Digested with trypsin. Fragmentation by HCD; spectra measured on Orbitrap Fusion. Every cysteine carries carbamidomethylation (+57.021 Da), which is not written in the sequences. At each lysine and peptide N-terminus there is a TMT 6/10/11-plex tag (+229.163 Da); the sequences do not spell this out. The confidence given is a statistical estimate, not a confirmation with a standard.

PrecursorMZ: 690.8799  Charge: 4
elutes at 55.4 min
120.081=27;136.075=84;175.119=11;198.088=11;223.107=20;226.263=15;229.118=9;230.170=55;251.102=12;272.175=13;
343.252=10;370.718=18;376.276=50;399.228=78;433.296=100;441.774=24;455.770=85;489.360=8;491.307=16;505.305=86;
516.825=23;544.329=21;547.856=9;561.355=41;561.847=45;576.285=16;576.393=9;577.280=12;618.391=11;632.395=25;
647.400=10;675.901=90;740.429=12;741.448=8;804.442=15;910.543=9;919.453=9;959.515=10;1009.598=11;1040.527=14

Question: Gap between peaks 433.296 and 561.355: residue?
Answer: Taking the difference yields 128.059, in agreement with glutamine (Q), residue mass 128.059.

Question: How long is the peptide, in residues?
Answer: Number of residues: 21.

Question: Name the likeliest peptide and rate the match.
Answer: IYPHGLVLLDLQSYDGDAQGK
Estimated probability: 99%

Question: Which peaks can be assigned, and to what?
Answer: 433.296 y2; 675.901 b10 2+; 505.305 b7 2+; 455.770 b6 2+; 136.075 Imm-Y; 399.228 b5 2+; 230.170 intact tag; 376.276 y1; 561.847 b8 2+; 561.355 y3; 632.395 y4; 544.329 y3-NH3; 223.107 int SY-CO; 370.718 b4 2+; 576.285 y9-H2O 2+; 804.442 y6; 740.429 b4; 251.102 int SY; 1009.598 b7; 618.391 b9 2+; 343.252 b1; 229.118 int LD

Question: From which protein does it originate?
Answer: Spermine synthase (SMS, P52788), residues 63 to 83.

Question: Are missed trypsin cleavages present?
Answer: No site was missed.

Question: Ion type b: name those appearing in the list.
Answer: b1, b4, b5, b6, b7, b8, b9 and b10.